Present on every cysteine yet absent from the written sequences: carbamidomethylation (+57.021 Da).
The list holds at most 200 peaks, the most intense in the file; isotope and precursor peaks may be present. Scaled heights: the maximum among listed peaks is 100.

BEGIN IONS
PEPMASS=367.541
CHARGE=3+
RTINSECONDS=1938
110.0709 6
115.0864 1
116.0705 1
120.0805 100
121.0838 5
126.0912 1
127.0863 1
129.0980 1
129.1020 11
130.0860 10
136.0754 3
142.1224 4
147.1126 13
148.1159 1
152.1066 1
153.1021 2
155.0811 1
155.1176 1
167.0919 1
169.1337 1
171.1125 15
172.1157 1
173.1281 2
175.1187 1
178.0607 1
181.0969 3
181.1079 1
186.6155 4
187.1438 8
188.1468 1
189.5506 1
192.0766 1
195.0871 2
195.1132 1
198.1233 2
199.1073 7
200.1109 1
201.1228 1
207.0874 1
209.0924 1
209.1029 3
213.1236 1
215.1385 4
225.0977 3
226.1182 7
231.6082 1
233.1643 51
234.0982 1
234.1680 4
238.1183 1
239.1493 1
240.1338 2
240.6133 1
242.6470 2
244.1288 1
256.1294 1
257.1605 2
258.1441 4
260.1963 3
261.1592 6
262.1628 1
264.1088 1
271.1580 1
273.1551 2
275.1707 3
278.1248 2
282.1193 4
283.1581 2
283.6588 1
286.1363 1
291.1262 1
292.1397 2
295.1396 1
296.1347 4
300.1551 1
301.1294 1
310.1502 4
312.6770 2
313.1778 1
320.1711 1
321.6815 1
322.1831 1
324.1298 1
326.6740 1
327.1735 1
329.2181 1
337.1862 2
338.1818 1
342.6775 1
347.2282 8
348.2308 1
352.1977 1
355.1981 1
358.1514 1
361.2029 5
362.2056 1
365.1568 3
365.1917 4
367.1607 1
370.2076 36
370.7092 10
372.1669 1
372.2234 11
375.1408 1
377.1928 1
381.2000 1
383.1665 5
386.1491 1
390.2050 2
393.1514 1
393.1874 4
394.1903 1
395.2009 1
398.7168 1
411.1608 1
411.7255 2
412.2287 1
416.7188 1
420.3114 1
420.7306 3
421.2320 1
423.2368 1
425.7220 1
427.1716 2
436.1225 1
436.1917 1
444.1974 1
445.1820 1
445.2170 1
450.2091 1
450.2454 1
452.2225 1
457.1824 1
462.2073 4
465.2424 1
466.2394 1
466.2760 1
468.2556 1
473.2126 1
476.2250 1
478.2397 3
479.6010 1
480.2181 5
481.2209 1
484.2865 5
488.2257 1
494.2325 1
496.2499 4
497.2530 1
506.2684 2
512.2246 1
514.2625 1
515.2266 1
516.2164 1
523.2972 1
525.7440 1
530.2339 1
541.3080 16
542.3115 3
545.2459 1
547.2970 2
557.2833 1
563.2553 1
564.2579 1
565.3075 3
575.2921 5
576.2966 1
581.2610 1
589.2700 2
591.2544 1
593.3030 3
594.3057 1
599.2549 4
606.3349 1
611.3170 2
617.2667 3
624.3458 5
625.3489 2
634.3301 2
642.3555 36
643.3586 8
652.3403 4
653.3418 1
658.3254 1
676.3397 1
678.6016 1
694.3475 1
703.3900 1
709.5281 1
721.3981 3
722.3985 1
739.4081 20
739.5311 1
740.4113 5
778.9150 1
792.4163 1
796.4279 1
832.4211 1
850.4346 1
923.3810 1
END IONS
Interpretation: FITPTGHSLK, probability 0.99
Modified residues: none | Elemental formula: C51H81N13O14 | Calculated monoisotopic mass: 1099.6026 Da | Share of listed intensity explained: 73% | Backbone bonds with an ion: 8 of 9 | Protein's organism: Homo sapiens
Annotation: 110.0709 is immonium H; 120.0805 is immonium F; 121.0838 is immonium F 13C; 129.1020 is y1-H2O; 130.0860 is y1-NH3; 147.1126 is y1; 148.1159 is y1 13C; 167.0919 is int(GH-CO); 171.1125 is int(TP-CO); 172.1157 is int(TP-CO) 13C; 173.1281 is int(SL-CO); 181.0969 is int(TP-H2O); 187.1438 is int(IT-CO); 188.1468 is int(IT-CO) 13C; 195.0871 is int(GH); 199.1073 is int(TP); 200.1109 is int(TP) 13C; 201.1228 is int(SL); 207.0874 is int(HS-H2O); 215.1385 is int(IT); 225.0977 is int(HS); 233.1643 is a2; 234.1680 is a2 13C; 238.1183 is int(PTG-H2O); 242.6470 is y4 2+; 256.1294 is int(PTG); 260.1963 is y2; 261.1592 is b2; 262.1628 is b2 13C; 264.1088 is int(GHS-H2O); 271.1580 is y5 2+; 278.1248 is int(TGH-H2O); 282.1193 is int(GHS); 296.1347 is int(TGH); 300.1551 is int(TPT); 312.6770 is y6-H2O 2+; 313.1778 is y6-H2O 2+ 13C; 320.1711 is int(HSL-H2O); 321.6815 is y6 2+; 322.1831 is y6 2+ 13C; 329.2181 is y3-H2O; 338.1818 is int(HSL); 347.2282 is y3; 348.2308 is y3 13C; 361.2029 is y7-H2O 2+; 370.2076 is y7 2+; 370.7092 is y7 2+ 13C; 383.1665 is int(TGHS); 393.1874 is int(PTGH); 394.1903 is int(PTGH) 13C; 395.2009 is int(GHSL); 411.7255 is y8-H2O 2+; 412.2287 is y8-H2O 2+ 13C; 420.7306 is y8 2+; 421.2320 is y8 2+ 13C; 466.2760 is y4-H2O; 480.2181 is int(PTGHS); 481.2209 is int(PTGHS) 13C; 484.2865 is y4; 523.2972 is y5-H2O; 541.3080 is y5; 542.3115 is y5 13C; 593.3030 is int(PTGHSL); 594.3057 is int(PTGHSL) 13C; 624.3458 is y6-H2O; 625.3489 is y6-H2O 13C; 642.3555 is y6; 643.3586 is y6 13C; 721.3981 is y7-H2O; 722.3985 is y7-H2O 13C; 739.4081 is y7; 740.4113 is y7 13C

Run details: Sample organism: Homo sapiens. The method of fragmentation was HCD.